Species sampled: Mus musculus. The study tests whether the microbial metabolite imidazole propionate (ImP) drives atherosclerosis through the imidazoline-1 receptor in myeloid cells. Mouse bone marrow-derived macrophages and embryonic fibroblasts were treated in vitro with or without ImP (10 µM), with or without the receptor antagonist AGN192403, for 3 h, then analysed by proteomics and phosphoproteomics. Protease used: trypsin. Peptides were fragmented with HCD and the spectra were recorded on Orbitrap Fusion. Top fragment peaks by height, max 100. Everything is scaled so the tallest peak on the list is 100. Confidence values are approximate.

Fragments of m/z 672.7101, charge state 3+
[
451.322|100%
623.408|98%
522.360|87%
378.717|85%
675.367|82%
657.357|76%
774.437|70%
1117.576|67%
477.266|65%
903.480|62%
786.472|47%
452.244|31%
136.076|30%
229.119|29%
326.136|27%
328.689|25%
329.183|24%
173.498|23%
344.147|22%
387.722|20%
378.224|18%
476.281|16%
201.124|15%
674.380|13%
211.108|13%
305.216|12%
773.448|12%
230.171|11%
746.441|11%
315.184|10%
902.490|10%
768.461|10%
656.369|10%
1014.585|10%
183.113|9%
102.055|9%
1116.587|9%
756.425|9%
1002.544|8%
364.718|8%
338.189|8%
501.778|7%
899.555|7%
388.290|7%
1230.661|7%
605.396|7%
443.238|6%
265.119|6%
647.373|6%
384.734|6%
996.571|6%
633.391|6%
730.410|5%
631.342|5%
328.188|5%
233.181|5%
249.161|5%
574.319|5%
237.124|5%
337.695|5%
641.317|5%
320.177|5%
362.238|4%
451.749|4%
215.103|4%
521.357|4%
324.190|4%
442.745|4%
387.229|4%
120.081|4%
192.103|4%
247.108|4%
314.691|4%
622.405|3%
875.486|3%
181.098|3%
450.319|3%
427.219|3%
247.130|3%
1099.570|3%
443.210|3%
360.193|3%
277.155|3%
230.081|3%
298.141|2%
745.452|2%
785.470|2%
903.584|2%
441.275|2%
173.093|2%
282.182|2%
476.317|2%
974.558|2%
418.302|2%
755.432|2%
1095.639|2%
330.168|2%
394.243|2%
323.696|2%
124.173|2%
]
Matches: {"(+304.21)-GN(+0.98)PTVEVDLYTAK(+304.21)": "98%"}
Mods: a TMTpro tag on the N-terminus, deamidation on N2 and a TMTpro tag on K13
Bonds covered: 12 of 12
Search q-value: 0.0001
Neutral mass: 2015.108 Da
Residues whose order the peaks leave open: none
Ions assigned: Imm-E (102.055) | Imm-Y (136.076) | int TA (173.093) | int TV-H2O (183.113) | int TV (201.124) | int VE-H2O (211.108) | int VD (215.103) | int VE (229.119) | int YT-CO (237.124) | int YT-H2O (247.108) | int LY-CO (249.161) | int YT (265.119) | int LY (277.155) | whole tag (305.216) | int EVD-H2O (326.136) | int VEV (328.188) | int TVE (330.168) | int EVD (344.147) | b1 (362.238) | y4-H2O²⁺ (384.734) | int PTVE (427.219) | y5-H2O²⁺ (441.275) | y1 (451.322) | b2 (477.266) | y2 (522.360) | b3 (574.319) | y3-H2O (605.396) | y3 (623.408) | int PTVEVD (641.317) | a4 (647.373) | b4-H2O (657.357) | b4 (675.367) | a5 (746.441) | b5-H2O (756.425) | y4-H2O (768.461) | b5 (774.437) | y4 (786.472) | a6 (875.486) | y5 (899.555) | b6 (903.480) | a7 (974.558) | y6-H2O (996.571) | b7 (1002.544) | y6 (1014.585) | y7-H2O (1095.639) | b8-H2O (1099.570) | b8 (1117.576) | b9 (1230.661)